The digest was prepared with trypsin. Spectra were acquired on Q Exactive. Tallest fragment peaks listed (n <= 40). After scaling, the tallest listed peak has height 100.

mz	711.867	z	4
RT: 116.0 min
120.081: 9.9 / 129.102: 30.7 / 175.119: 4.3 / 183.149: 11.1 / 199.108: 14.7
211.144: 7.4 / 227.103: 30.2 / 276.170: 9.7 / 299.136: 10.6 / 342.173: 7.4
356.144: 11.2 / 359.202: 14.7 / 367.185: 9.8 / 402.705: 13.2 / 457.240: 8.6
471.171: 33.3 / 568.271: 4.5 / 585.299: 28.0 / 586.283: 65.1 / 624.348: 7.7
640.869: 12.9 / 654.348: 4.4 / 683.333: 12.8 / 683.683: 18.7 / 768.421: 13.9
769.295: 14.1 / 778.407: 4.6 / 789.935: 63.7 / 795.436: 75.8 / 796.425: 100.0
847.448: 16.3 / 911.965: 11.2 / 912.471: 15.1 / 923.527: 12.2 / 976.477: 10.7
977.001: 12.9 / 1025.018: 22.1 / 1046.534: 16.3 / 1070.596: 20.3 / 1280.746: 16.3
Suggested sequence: KAAGEEPLPEEDPSNPIFKPIPEPSR (secure, 99%)
Mods: none | Chemical formula: C127H198N32O42 | Calculated mass: 2843.4341 Da | Matched intensity: 86% | Bonds covered: 15 of 25
Fragment annotation: y1 175.119; y3 359.202; y5 585.299; y7 795.436; y8 923.527; y9 1070.596; y11 1280.746; y11++ 640.869; y14++ 789.935; y15++ 847.448; y16++ 911.965; y17++ 976.477; y18++ 1025.018; y18+++ 683.683; b5 457.240; b6 586.283; b7 683.333; b7++ 342.173; b8 796.425; b6-H2O 568.271; b8-H2O 778.407; a8 768.421; internal PL-CO 183.149; internal EP-CO 199.108; internal PL 211.144; internal EP 227.103; internal FK 276.170; internal PSN 299.136; internal EEP 356.144; internal PEED 471.171; Imm-F 120.081; y16++ M+1 912.471